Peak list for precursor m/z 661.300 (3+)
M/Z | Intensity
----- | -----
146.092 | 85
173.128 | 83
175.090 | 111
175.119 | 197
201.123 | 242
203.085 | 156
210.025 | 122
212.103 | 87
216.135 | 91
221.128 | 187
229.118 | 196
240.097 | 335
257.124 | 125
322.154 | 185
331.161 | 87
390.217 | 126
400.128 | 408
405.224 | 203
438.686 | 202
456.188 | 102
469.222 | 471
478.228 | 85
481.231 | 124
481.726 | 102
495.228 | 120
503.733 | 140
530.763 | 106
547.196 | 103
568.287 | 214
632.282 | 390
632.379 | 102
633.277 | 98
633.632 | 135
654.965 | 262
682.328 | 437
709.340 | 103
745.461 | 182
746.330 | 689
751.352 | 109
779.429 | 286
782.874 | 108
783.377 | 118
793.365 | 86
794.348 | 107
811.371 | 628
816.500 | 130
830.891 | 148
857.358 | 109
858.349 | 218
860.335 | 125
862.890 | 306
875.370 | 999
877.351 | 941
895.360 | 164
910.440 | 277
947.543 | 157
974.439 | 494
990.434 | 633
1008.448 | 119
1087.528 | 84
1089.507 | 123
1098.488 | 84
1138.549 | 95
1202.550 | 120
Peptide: Q[+0.9840]QC[+57.0215]FSKDIVENYFM[+15.9949]R (confidence 90%); else QQ[+0.9840]C[+57.0215]FSKDIVENYFM[+15.9949]R (confidence 5%)
These differ only in where the modification sits.
PTMs: deamidation on Q1, carbamidomethylation on C3 and oxidation on M14
Cleavages seen: 12 of 14
From protein: Transcription intermediary factor 1-beta (TRIM28, Q13263)
Residues whose order the peaks leave open: Q1-Q2, S5-K6
Peak assignments (best match): 175.119 y1 +R | 322.154 y2 +M[+15.9949] | 469.222 y3 +F | 632.282 y4 +Y | 746.330 y5 +N | 875.370 y6 +E | 974.439 y7 +V | 1087.528 y8 +I | 1202.550 y9 +D | 709.340 y11++ +SK | 782.874 y12++ +F | 862.890 y13++ +C[+57.0215] | 895.360 b7 | 1008.448 b8 +I | 405.224 y3-CH4SO | 568.287 y4-CH4SO | 682.328 y5-CH4SO | 811.371 y6-CH4SO | 857.358 y6-H2O | 858.349 y6-NH3 | 910.440 y7-CH4SO | 1138.549 y9-CH4SO | 830.891 y13-CH4SO++ | 240.097 b2-H2O | 400.128 b3-H2O | 547.196 b4-H2O | 877.351 b7-H2O | 990.434 b8-H2O | 1089.507 b9-H2O | 201.123 int. DI-CO | 216.135 int. SK | 229.118 int. DI | 331.161 int. SKD | 478.228 int. FSKD | 783.377 y12++ iso1

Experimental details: Taxonomy: Homo sapiens. Experimental condition: strain: HEK293T; material: cells; genotype: FLAG-KAP1 overexpression. Proteins were cut into peptides with trypsin. How were the spectra acquired? On Q Exactive, using HCD.